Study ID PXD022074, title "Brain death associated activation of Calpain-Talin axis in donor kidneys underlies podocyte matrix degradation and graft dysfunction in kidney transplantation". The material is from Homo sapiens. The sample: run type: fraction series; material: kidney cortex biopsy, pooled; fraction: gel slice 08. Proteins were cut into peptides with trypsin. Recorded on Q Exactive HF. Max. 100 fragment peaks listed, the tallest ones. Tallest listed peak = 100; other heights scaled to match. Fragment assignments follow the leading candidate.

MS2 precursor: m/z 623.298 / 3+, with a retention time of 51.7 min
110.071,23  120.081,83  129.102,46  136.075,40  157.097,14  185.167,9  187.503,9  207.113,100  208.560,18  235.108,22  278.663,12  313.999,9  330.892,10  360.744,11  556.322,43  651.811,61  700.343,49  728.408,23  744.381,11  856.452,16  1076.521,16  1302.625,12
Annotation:
mz,ion
556.322,y6
278.663,y6²⁺
856.452,y8 +YH
1076.521,y10 +GY
1302.625,y12 +PE
651.811,y12²⁺
700.343,y13²⁺ +P
235.108,b2 +SF
207.113,a2
110.071,Imm-H
120.081,Imm-F
136.075,Imm-Y
What it could be:
1) SFFSPPEGYYHPLGGGR: fairly confident
PTMs: none
Elemental formula: C88H118N22O24
Monoisotopic mass: 1866.8689 Da
Share of listed intensity explained: 75%
Bonds covered: 6 of 16
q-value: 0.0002
Neutral mass: 1866.872 Da